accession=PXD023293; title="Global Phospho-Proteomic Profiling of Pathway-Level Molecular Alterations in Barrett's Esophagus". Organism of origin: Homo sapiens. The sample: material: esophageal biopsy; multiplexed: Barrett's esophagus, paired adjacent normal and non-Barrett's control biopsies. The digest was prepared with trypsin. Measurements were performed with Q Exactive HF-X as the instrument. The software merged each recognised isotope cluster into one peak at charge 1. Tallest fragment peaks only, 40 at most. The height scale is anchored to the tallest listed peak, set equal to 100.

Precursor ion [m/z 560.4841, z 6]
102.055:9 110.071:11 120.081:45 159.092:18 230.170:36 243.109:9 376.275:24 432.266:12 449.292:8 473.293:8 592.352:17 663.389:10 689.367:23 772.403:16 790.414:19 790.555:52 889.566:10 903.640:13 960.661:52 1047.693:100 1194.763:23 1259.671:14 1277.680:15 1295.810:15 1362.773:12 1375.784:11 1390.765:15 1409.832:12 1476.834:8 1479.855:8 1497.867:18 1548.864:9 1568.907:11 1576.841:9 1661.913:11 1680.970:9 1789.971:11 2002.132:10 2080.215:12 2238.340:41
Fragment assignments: immonium E (102.06); immonium F (120.08); intact tag (230.17); NQ internal (243.11); y1 (376.28); b2 (432.27); DK[+229.1629] internal (473.29); b4 (689.37); b5-H2O (772.40); b5 (790.41); y3 (790.56); y4 (903.64); y5 (960.66); y6 (1047.69); y7 (1194.76); y8 (1295.81); b8 (1375.78); y20-H2O 2+ (1390.77); b9 (1476.83); y10-H2O (1479.86); y10 (1497.87); y11 (1568.91); b11 (1661.91); b12 (1789.97)
Putative peptide: [+229.1629]-TTQETIDK[+229.1629]TANQASDTFSGIGK[+229.1629]K[+229.1629]
Confidence in the match: 0.99
Modifications: a TMT 6/10/11-plex tag on the N-terminus, a TMT 6/10/11-plex tag on K8, a TMT 6/10/11-plex tag on K22 and a TMT 6/10/11-plex tag on K23 | Calculated monoisotopic mass: 3356.8599 Da | Precursor neutral mass: 3356.861 Da